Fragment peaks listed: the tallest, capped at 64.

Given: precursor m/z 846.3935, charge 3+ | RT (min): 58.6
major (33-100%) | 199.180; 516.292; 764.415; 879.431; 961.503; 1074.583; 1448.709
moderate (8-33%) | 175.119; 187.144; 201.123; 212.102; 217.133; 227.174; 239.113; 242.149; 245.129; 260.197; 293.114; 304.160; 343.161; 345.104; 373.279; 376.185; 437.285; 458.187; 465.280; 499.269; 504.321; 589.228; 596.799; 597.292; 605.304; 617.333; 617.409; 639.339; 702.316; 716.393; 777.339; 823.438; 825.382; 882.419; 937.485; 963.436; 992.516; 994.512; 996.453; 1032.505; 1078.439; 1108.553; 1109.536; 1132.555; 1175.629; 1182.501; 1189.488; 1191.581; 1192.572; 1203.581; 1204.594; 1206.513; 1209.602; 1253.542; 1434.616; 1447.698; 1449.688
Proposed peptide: VTYHPDGPEGEAYEIDFTPPFR
Reliability: high, 90%
Modified residues: none
Molecular formula: C117H161N27O37
Calculated mass: 2536.1547 Da
Bonds covered: 10 of 21
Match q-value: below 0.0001
Species: Canis lupus
Ions assigned: 175.119: y1+ +R, 516.292: y4+ +PPF, 617.333: y5+ +T, 764.415: y6+ +F, 879.431: y7+ +D, 992.516: y8+ +I, 201.123: b2+ +VT, 996.453: b9+, 1182.501: b11+ +GE, 1253.542: b12+ +A, 499.269: y4-NH3+, 376.185: IDF internal

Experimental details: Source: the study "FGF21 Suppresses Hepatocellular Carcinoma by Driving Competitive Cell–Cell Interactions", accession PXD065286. The biological source of the sample is Canis lupus familiaris. Sample details: strain: MDCK; material: cells; genotype: FLAG-tagged ASK1 stable expression with tetracycline-inducible Scrib shRNA; extract: biotin switch, anti-FLAG immunoprecipitation of ASK1, trypsin digest. Cleavage enzyme: trypsin. Tandem mass spectra were obtained on Q Exactive.